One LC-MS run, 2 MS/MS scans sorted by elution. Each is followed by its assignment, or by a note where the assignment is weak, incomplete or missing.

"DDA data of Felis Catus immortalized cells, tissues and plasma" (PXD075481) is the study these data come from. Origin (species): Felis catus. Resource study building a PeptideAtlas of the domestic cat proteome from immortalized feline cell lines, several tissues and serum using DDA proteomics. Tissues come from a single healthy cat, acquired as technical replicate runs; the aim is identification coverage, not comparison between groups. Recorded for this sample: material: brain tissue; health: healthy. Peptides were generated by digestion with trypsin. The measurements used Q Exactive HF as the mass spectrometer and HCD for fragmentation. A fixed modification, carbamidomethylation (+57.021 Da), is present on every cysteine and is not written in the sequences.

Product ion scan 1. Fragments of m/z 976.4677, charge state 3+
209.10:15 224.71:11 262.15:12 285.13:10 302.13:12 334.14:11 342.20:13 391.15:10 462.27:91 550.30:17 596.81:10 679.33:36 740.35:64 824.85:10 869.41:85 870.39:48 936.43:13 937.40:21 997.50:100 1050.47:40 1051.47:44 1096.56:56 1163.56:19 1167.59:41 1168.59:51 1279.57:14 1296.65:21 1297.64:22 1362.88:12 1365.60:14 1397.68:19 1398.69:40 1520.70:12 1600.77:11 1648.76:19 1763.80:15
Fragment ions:
* 262.15 = y2
* 462.27 = y4
* 740.35 = y6
* 869.41 = y7
* 997.50 = y8
* 1096.56 = y9
* 1167.59 = y10
* 1296.65 = y11
* 1397.68 = y12
* 342.20 = b3
* 550.30 = b5
* 679.33 = b6
* 936.43 = b8
* 1050.47 = b9
* 1163.56 = b10
* 1365.60 = b12
* 209.10 = int(AH)
* 302.13 = int(TEA)
* 1051.47 = b9 isotope
* 1168.59 = y10 isotope
* 1398.69 = y12 isotope
First choice: LLDAHEEQNIDSYTEAVKEYDSISR at M+2
Estimated confidence: 85%
Other contenders: LLDAHEEQN[Deamidated]IDSYTEAVKEYDSISR at M+1 (confidence 15%)
Either deamidation, or the instrument picked a heavier isotope.
Molecular formula: C125H193N33O48
Backbone bonds with an ion: 16 of 24
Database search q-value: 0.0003
Protein's organism: Felis catus

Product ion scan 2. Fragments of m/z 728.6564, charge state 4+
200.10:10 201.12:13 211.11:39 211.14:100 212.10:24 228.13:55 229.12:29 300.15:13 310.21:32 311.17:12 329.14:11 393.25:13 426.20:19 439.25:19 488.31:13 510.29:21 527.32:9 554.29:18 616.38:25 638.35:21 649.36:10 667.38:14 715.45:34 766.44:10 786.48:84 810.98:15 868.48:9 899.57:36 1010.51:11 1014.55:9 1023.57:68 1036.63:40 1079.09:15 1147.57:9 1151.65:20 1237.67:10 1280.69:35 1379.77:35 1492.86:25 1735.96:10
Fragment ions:
* 488.31 = y4
* 616.38 = y5
* 715.45 = y6
* 786.48 = y7
* 899.57 = y8
* 1036.63 = y9
* 1151.65 = y10
* 1280.69 = y11
* 1379.77 = y12
* 810.98 = y14(2+)
* 1735.96 = y15
* 868.48 = y15(2+)
* 1023.57 = y18(2+)
* 228.13 = b2
* 1079.09 = y19-NH3(2+)
* 211.11 = b2-NH3
* 200.10 = int(AQ)
* 201.12 = int(SL)
* 211.14 = int(PL)
* 212.10 = int(PN)
* 229.12 = int(VE)
* 300.15 = int(VEA)
* 310.21 = int(PLV)
* 311.17 = int(PNV)
* 329.14 = int(EAQ)
* 426.20 = int(EAQP)
* 439.25 = int(PLVE)
* 510.29 = int(PLVEA)
* 554.29 = int(PNVDK)
* 638.35 = int(PLVEAQ)
* 667.38 = int(PNVDKL)
First choice: VQPLVEAQPNVDKLVEDHLAVQSLIR at M+1
Estimated confidence: 70%
Other contenders: VQ[Deamidated]PLVEAQPNVDKLVEDHLAVQSLIR (confidence 10%); something else (confidence 20%)
Either deamidation, or the instrument picked a heavier isotope.